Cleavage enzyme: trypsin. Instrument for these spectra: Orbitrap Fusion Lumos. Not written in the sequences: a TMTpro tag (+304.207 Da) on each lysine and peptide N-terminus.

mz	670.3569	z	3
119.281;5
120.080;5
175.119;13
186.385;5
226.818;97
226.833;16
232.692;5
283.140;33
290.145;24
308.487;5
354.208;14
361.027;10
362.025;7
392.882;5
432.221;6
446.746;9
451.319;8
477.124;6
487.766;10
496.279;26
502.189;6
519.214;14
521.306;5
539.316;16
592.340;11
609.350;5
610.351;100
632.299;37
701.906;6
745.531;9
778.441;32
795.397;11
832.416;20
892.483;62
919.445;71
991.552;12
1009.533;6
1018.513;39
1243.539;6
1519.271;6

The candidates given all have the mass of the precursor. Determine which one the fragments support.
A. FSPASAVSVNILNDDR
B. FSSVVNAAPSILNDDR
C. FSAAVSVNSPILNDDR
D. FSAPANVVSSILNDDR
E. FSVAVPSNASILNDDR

Answer: D

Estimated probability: 0.99
Ions assigned:
Imm-F 120.080
y1+ 175.119
internal PAN 283.140
y2+ 290.145
y4-NH3+ 502.189
y4+ 519.214
b2-H2O+ 521.306
b2+ 539.316
b3-H2O+ 592.340
b3+ 610.351
y5+ 632.299
b5+ 778.441
y7+ 832.416
b6+ 892.483
y8+ 919.445
b7+ 991.552
y9+ 1018.513